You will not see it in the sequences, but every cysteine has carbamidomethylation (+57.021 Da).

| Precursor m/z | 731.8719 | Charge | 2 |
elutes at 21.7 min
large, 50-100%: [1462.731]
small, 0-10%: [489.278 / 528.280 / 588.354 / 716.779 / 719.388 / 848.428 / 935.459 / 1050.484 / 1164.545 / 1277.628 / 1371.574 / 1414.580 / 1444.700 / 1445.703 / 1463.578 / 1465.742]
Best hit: GKINDSEMVLSNR, confident
Chemical formula: C59H103N19O22S
Calculated monoisotopic mass: 1461.7246 Da
Precursor error: +3.2 ppm
Explained intensity: 80%
Backbone bonds with an ion: 8 of 12
Protein: DUF4266 domain-containing protein (BKM63_16690, A0A1J7BPA1)
Residues: 34-46
Protein's organism: Flavobacterium johnsoniae
Neutral mass: 1461.729 Da
Stretches of unproven order: G1-K2, L10-R13
Explained peaks:
489.278	y4+
528.280	b5+
588.354	y5+
719.388	y6+
848.428	y7+
935.459	y8+
1050.484	y9+
1164.545	y10+
1277.628	y11+
1462.731	p+

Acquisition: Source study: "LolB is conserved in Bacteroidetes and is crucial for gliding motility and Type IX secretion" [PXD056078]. The biological material was derived from Flavobacterium johnsoniae. Proteins were subjected to digestion with trypsin. MS used: timsTOF Pro.